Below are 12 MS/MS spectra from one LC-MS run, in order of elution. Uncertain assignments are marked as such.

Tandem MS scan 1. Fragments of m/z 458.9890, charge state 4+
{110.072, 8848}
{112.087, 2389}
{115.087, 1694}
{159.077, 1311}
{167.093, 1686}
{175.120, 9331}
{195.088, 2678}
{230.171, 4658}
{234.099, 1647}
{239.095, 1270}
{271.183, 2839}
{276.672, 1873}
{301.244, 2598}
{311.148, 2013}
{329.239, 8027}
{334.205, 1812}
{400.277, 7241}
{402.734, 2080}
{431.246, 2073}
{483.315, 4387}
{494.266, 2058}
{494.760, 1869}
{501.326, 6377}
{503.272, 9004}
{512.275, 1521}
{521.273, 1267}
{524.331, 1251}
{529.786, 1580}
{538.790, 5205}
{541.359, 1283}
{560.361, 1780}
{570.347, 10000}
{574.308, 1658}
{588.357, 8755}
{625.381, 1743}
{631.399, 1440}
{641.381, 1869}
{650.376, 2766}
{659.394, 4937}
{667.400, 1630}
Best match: (tmt)-VATSAASGGHGS(ph)PLRR
Reliability: 0.99
Other possibilities: -
Fragment assignments: 570.347 (b4-H2O), 175.120 (y1), 503.272 (y10-H3PO4++), 110.072 (imm. H), 588.357 (b4), 329.239 (b1), 400.277 (b2), 501.326 (b3), 538.790 (y11-H3PO4++), 659.394 (b5), 230.171 (tag ion), 483.315 (b3-H2O), 271.183 (y4++), 195.088 (GH internal), 301.244 (a1), 112.087 (imm. R-NH3), 402.734 (y7-H3PO4++), 431.246 (y8-H3PO4++), 641.381 (b5-H2O), 334.205 (y6-H3PO4++), 560.361 (a4), 167.093 (GH-CO internal), 574.308 (y12-H3PO4++), 667.400 (y6-H3PO4), 631.399 (a5), 159.077 (SA internal), 541.359 (y4), 524.331 (y4-NH3)

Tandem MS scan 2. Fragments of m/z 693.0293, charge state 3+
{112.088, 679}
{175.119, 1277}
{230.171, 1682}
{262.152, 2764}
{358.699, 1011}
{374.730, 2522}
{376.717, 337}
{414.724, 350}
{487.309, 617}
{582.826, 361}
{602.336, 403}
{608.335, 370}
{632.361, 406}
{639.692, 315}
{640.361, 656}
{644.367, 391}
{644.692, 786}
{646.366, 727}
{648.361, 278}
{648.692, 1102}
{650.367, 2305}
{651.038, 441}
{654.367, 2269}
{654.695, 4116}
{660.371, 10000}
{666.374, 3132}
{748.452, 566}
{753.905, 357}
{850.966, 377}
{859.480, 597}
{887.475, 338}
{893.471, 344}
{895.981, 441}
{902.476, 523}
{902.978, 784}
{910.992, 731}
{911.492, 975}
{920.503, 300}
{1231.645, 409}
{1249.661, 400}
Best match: (tmt)-SRSSS(ph)VTSIDK(tmt)ESR
Reliability: 0.40
Other possibilities: (tmt)-SRS(ph)SSVTSIDK(tmt)ESR 0.25; (tmt)-SRSS(ph)SVTSIDK(tmt)ESR 0.15; (tmt)-S(ph)RSSSVTSIDK(tmt)ESR 0.05
Positional isomers that this scan does not fully resolve.
Fragment assignments for the leading candidate: 660.371 (prec-H3PO4+++), 262.152 (y2), 374.730 (y4++), 230.171 (tag ion), 175.119 (y1), 358.699 (b5-H3PO4++), 112.088 (imm. R-NH3), 487.309 (K(tmt)E internal), 859.480 (b12-H3PO4++), 748.452 (y4), 1231.645 (b10-H3PO4), 632.361 (y9++), 602.336 (DK(tmt)E internal), 582.826 (y8++), 753.905 (y12-H3PO4++)

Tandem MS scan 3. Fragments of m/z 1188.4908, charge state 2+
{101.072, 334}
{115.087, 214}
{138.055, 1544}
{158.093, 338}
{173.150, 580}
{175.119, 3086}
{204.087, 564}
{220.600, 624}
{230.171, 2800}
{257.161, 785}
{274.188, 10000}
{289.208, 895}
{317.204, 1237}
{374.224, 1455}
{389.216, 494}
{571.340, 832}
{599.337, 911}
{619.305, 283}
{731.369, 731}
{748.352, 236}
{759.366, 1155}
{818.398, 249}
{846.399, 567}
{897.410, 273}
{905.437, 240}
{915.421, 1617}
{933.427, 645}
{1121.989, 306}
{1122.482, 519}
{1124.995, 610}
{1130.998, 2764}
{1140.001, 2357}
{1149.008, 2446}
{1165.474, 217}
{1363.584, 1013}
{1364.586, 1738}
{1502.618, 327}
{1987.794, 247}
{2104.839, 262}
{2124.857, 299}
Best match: (tmt)-SGPQC(cam)SS(ph)PTC(cam)QEETEDVR
Reliability: 0.90
Other possibilities: (tmt)-SGPQC(cam)SSPT(ph)C(cam)QEETEDVR 0.05
Positional isomers that this scan does not fully resolve.
Fragment assignments for the leading candidate: 274.188 (y2), 175.119 (y1), 230.171 (tag ion), 915.421 (b7-H3PO4), 374.224 (b2), 317.204 (b1), 759.366 (b5), 1363.584 (y11), 599.337 (b4), 289.208 (a1), 571.340 (a4), 257.161 (y2-NH3), 731.369 (a5), 846.399 (b6), 389.216 (y3), 158.093 (y1-NH3), 101.072 (imm. Q), 619.305 (y5), 748.352 (y6), 1165.474 (y9)

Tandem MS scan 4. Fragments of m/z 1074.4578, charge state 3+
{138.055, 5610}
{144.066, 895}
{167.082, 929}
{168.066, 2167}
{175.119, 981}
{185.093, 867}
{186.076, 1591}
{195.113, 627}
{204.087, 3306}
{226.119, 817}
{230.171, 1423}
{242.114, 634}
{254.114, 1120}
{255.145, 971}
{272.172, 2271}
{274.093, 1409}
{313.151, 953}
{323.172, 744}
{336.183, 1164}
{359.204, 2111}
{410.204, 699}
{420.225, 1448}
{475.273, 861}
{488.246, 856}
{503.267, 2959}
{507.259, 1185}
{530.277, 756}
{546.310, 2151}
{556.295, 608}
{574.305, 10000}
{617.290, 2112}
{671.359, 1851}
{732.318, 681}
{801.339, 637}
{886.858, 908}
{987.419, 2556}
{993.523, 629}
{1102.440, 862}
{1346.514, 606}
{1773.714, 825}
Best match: (tmt)-DGTAPPPQSPSSPGSGQDEDWS(ph)DEESPR
Reliability: 0.99
Other possibilities: -
Fragment assignments: 574.305 (b4), 503.267 (b3), 987.419 (y8-H3PO4), 272.172 (y2), 546.310 (a4), 617.290 (y5), 359.204 (y3), 671.359 (b5), 420.225 (PPPQ internal), 230.171 (tag ion), 507.259 (PPPQS internal), 175.119 (y1), 255.145 (y2-NH3), 313.151 (PQS internal), 167.082 (SP-H2O internal), 886.858 (y16-H3PO4++), 185.093 (SP internal), 1102.440 (y9-H3PO4), 475.273 (a3), 488.246 (y4), 226.119 (PQ internal), 323.172 (PPQ internal), 410.204 (PPQS internal), 732.318 (y6), 801.339 (y7-H3PO4), 242.114 (SPG internal), 993.523 (b8), 195.113 (PP internal), 556.295 (b4-H2O), 1346.514 (y11-H3PO4)

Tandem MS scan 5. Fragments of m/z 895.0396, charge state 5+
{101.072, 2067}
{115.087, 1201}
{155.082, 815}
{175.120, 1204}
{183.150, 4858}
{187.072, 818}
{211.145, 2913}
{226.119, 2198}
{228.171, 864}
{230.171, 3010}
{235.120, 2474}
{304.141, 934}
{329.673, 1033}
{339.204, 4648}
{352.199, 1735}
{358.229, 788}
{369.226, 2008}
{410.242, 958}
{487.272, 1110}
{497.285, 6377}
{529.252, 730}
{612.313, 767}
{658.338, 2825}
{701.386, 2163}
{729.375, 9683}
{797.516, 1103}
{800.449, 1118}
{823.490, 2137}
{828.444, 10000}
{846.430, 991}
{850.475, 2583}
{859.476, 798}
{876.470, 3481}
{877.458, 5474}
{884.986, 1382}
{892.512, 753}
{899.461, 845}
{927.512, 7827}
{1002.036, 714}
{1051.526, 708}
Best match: (tmt)-QENGAVVPLQAGDGEEGPAPQPHS(ph)PPSTK(tmt)T(ph)PPANGAPPR
Reliability: 0.50
Other possibilities: (tmt)-QENGAVVPLQAGDGEEGPAPQPHS(ph)PPS(ph)TK(tmt)TPPANGAPPR 0.10; (tmt)-QENGAVVPLQAGDGEEGPAPQPHS(ph)PPST(ph)K(tmt)TPPANGAPPR 0.10; (tmt)-QENGAVVPLQAGDGEEGPAPQPHSPPS(ph)TK(tmt)T(ph)PPANGAPPR 0.10
Positional isomers that this scan does not fully resolve.
Fragment assignments for the leading candidate: 828.444 (b6), 729.375 (b5), 927.512 (b7), 497.285 (y5), 183.150 (PL-CO internal), 339.204 (PLQ internal), 876.470 (y9), 230.171 (tag ion), 211.145 (PL internal), 658.338 (b4), 235.120 (PH internal), 226.119 (PQ internal), 101.072 (imm. Q), 369.226 (y3), 352.199 (y3-NH3), 175.120 (y1), 800.449 (a6), 487.272 (b2), 410.242 (PLQA internal), 187.072 (GE internal), 155.082 (GP internal), 358.229 (b1), 529.252 (y10++)

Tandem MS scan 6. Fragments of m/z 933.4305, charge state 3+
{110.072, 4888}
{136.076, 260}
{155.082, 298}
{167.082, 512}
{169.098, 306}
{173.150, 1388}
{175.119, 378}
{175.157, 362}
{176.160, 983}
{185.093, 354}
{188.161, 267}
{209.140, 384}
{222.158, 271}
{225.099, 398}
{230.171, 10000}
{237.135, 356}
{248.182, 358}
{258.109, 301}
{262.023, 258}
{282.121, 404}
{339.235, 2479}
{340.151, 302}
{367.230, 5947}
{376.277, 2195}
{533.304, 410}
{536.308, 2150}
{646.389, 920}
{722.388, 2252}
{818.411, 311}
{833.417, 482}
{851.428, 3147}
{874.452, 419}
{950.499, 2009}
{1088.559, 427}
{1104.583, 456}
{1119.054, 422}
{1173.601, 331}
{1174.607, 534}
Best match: (tmt)-HPS(ph)IETLDS(ph)PTGSHVEWC(cam)K(tmt)
Reliability: 0.45
Other possibilities: (tmt)-HPSIET(ph)LDS(ph)PTGSHVEWC(cam)K(tmt) 0.15; (tmt)-HPS(ph)IETLDSPTGS(ph)HVEWC(cam)K(tmt) 0.10; (tmt)-HPS(ph)IETLDSPT(ph)GSHVEWC(cam)K(tmt) 0.10
Positional isomers that this scan does not fully resolve.
Fragment assignments for the leading candidate: 230.171 (tag ion), 367.230 (b1), 110.072 (imm. H), 851.428 (y4), 339.235 (a1), 722.388 (y3), 376.277 (y1), 536.308 (y2), 950.499 (y5), 646.389 (b4-H3PO4), 833.417 (y4-H2O), 1104.583 (b8-H3PO4), 533.304 (b3-H3PO4), 282.121 (GSH internal), 225.099 (SH internal), 209.140 (HV-CO internal), 237.135 (HV internal)

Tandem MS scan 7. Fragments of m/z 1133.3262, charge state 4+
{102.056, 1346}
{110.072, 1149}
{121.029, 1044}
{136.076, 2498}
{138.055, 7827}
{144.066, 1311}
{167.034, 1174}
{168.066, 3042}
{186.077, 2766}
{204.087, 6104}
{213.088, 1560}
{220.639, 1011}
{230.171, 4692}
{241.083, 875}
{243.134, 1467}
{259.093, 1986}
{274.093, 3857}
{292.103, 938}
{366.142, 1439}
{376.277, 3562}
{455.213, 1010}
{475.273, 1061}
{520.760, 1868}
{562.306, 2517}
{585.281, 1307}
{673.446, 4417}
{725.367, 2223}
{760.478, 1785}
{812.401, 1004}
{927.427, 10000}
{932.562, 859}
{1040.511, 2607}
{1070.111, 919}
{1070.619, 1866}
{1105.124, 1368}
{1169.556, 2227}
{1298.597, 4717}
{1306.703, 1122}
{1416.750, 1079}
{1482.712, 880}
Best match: (tmt)-SASSYSDIEEIATPDSSAPSS(ph)PK(tmt)LQHGSTETASPSIK(tmt)
Reliability: 0.40
Other possibilities: (tmt)-SASSYSDIEEIAT(ph)PDSSAPSSPK(tmt)LQHGSTETASPSIK(tmt) 0.20; (tmt)-SASSYSDIEEIATPDS(ph)SAPSSPK(tmt)LQHGSTETASPSIK(tmt) 0.10; (tmt)-SASSYSDIEEIATPDSS(ph)APSSPK(tmt)LQHGSTETASPSIK(tmt) 0.10
Positional isomers that this scan does not fully resolve.
Fragment assignments for the leading candidate: 927.427 (b7), 1298.597 (b10), 230.171 (tag ion), 673.446 (y4), 376.277 (y1), 1040.511 (b8), 562.306 (b4), 136.076 (imm. Y), 1169.556 (b9), 725.367 (b5), 259.093 (EE internal), 1070.619 (y16++ iso1), 760.478 (y5), 213.088 (PD internal), 243.134 (IE internal), 102.056 (imm. E), 110.072 (imm. H), 1306.703 (y11), 475.273 (b3), 812.401 (b6), 1070.111 (y16++), 1482.712 (b12), 241.083 (EE-H2O internal), 932.562 (y7)

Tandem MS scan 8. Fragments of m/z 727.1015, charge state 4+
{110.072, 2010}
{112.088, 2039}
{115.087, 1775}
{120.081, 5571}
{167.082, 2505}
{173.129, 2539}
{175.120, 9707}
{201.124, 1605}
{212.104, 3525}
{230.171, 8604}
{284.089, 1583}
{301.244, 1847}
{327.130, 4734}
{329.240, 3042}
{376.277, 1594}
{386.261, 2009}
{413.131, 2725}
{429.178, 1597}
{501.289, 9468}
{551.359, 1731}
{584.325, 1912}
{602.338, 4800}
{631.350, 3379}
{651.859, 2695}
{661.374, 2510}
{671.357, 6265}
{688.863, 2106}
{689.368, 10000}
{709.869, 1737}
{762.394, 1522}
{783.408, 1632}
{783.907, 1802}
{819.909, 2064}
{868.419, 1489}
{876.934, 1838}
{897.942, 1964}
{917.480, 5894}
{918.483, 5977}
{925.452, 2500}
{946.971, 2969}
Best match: (tmt)-VGDTSLDPNDFDFTVTGRGSPS(ph)RR
Reliability: 0.45
Other possibilities: (tmt)-VGDTSLDPNDFDFTVTGRGS(ph)PSRR 0.40
Positional isomers that this scan does not fully resolve.
Fragment assignments for the leading candidate: 689.368 (b5), 175.120 (y1), 501.289 (b3), 230.171 (tag ion), 671.357 (b5-H2O), 918.483 (b7 iso1), 917.480 (b7), 120.081 (imm. F), 602.338 (b4), 327.130 (DPN internal), 212.104 (PN internal), 329.240 (b1), 651.859 (y12-H3PO4++), 173.129 (SL-CO internal), 661.374 (a5), 112.088 (imm. R-NH3), 386.261 (b2), 584.325 (b4-H2O), 301.244 (a1), 201.124 (SL internal)

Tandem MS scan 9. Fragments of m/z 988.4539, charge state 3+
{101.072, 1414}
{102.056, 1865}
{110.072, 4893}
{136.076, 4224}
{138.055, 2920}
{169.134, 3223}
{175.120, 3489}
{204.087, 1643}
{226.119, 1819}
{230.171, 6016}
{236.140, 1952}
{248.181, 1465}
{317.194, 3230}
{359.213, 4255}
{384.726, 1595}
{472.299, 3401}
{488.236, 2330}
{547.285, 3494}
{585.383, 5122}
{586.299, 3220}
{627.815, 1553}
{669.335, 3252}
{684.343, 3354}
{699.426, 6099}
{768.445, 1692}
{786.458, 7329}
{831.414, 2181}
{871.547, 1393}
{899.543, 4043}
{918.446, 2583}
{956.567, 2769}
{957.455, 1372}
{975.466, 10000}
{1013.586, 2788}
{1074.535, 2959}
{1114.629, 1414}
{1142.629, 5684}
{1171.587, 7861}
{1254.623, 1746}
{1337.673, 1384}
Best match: (tmt)-ELLNSLGGESS(ph)GGTT(ph)PVGSFHTEAAR
Reliability: 0.45
Other possibilities: (tmt)-ELLNSLGGESSGGT(ph)T(ph)PVGSFHTEAAR 0.35; (tmt)-ELLNSLGGES(ph)SGGTT(ph)PVGSFHTEAAR 0.15
Positional isomers that this scan does not fully resolve.
Fragment assignments for the leading candidate: 975.466 (y9), 1171.587 (y11), 786.458 (b5), 699.426 (b4), 230.171 (tag ion), 1142.629 (b9), 585.383 (b3), 110.072 (imm. H), 359.213 (b1), 899.543 (b6), 547.285 (y5), 175.120 (y1), 472.299 (b2), 684.343 (y6), 317.194 (y3), 586.299 (y11++), 1074.535 (y10), 1013.586 (b8), 956.567 (b7), 918.446 (y8), 488.236 (y9++), 831.414 (y7), 102.056 (imm. E), 1254.623 (y12-H3PO4), 768.445 (b5-H2O), 627.815 (y12-H3PO4++), 1114.629 (a9), 871.547 (a6), 957.455 (y9-H2O)

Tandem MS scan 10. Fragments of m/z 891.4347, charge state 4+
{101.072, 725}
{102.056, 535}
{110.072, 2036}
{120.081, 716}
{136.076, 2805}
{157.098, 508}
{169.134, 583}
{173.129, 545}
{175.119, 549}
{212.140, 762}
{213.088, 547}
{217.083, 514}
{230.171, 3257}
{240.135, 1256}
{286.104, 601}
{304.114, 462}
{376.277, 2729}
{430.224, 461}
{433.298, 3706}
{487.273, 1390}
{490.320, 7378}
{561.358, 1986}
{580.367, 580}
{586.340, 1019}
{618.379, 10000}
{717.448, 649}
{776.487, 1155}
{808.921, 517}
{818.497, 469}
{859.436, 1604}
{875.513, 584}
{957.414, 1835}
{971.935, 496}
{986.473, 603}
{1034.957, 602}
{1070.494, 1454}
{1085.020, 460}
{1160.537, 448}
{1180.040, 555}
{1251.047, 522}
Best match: (tmt)-STS(ph)VSGEIYTLEHNDGSQSDTAVGTVGAGGK(tmt)
Reliability: 0.35
Other possibilities: (tmt)-ST(ph)SVSGEIYTLEHNDGSQSDTAVGTVGAGGK(tmt) 0.25; (tmt)-STSVS(ph)GEIYTLEHNDGSQSDTAVGTVGAGGK(tmt) 0.15; (tmt)-S(ph)TSVSGEIYTLEHNDGSQSDTAVGTVGAGGK(tmt) 0.15
Positional isomers that this scan does not fully resolve.
Fragment assignments for the leading candidate: 618.379 (y5), 490.320 (y3), 433.298 (y2), 230.171 (tag ion), 136.076 (imm. Y), 376.277 (y1), 110.072 (imm. H), 561.358 (y4), 957.414 (b7), 859.436 (b7-H3PO4), 1070.494 (b8), 487.273 (b3-H3PO4), 586.340 (b4-H3PO4), 101.072 (imm. Q), 717.448 (y6), 1034.957 (b17-H2O++), 286.104 (SDT-H2O internal), 875.513 (y8), 102.056 (imm. E), 217.083 (DT internal), 157.098 (VG internal), 971.935 (b15++), 818.497 (y7), 304.114 (SDT internal)

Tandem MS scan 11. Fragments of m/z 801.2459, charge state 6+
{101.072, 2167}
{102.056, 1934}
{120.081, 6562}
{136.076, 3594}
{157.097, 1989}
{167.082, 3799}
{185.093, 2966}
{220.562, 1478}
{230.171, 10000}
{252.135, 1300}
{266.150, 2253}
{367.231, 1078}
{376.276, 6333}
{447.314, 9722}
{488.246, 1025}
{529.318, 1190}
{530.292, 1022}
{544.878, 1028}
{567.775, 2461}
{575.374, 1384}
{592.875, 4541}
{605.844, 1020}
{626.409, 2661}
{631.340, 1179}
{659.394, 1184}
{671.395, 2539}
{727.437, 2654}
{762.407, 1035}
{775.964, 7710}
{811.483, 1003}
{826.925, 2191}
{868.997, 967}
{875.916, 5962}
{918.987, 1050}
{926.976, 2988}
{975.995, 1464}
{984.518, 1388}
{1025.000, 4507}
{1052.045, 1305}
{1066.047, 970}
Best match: (tmt)-VQVDGSIGRS(ph)PTDEIANLVPSVQYSDK(tmt)ASLGSDDSTQAK(tmt)
Reliability: 0.50
Other possibilities: (tmt)-VQVDGS(ph)IGRSPTDEIANLVPSVQYSDK(tmt)ASLGSDDSTQAK(tmt) 0.35
Positional isomers that this scan does not fully resolve.
Fragment assignments for the leading candidate: 230.171 (tag ion), 447.314 (y2), 376.276 (y1), 875.916 (b14++), 1025.000 (b17++), 167.082 (PS-H2O internal), 136.076 (imm. Y), 185.093 (PS internal), 671.395 (b4), 826.925 (b14-H3PO4++), 101.072 (imm. Q), 157.097 (PS-CO internal), 102.056 (imm. E), 984.518 (y15++), 575.374 (y3), 659.394 (y4-NH3), 918.987 (b16-H3PO4++), 762.407 (b13-H3PO4++), 605.844 (b10-H3PO4++), 1066.047 (y16++)

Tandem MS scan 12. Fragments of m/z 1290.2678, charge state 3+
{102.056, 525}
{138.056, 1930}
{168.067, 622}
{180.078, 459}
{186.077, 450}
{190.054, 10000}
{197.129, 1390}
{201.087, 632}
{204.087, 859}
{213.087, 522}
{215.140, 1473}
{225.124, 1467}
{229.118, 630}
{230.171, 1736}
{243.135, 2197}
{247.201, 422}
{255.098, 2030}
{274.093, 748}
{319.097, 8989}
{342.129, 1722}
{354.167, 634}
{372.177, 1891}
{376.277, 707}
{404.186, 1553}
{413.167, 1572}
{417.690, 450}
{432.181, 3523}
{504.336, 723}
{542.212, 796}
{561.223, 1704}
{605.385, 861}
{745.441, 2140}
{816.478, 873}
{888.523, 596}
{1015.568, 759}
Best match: (ac)-M(ox)ELEVPDEAESAEAGAVTAEAAWSAESGAAAGM(ox)TQK(tmt)
Reliability: 0.60
Other possibilities: -
Fragment assignments: 190.054 (b1), 319.097 (b2), 432.181 (b3), 243.135 (EL internal), 745.441 (y5-CH4SO), 255.098 (b2-CH4SO), 372.177 (ELE internal), 230.171 (tag ion), 342.129 (PDE internal), 561.223 (b4), 413.167 (PDEA internal), 404.186 (a3), 215.140 (EL-CO internal), 225.124 (EL-H2O internal), 197.129 (VP internal), 816.478 (y6-CH4SO), 605.385 (y3), 542.212 (PDEAE internal), 504.336 (y2), 376.277 (y1), 354.167 (ELE-H2O internal), 201.087 (EA internal), 229.118 (EV internal), 102.056 (imm. E), 213.087 (PD internal)

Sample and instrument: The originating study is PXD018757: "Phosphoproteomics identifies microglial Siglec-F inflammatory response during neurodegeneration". The sample under study is from Mus musculus. Phosphoproteomics of mouse models of neurodegeneration (CK-p25, 5XFAD, Tau P301S) in hippocampus and cortex, compared with wild-type or control mice. TMT-multiplexed peptides were enriched for phosphotyrosine, MAPK/CDK substrate motifs or global phosphopeptides. Urea lysis, trypsin digestion, TMT 6/10-plex labelling, pTyr IP plus IMAC, pSer/pThr motif IP, high-pH fractionation, Fe-NTA; nanoLC-MS/MS on Q Exactive Plus/HF-X Orbitrap, HCD. The sample: method: TMT labelled, phosphopeptide enrichment, LC-MS/MS. Proteolysis was carried out with trypsin. Fragmentation | HCD.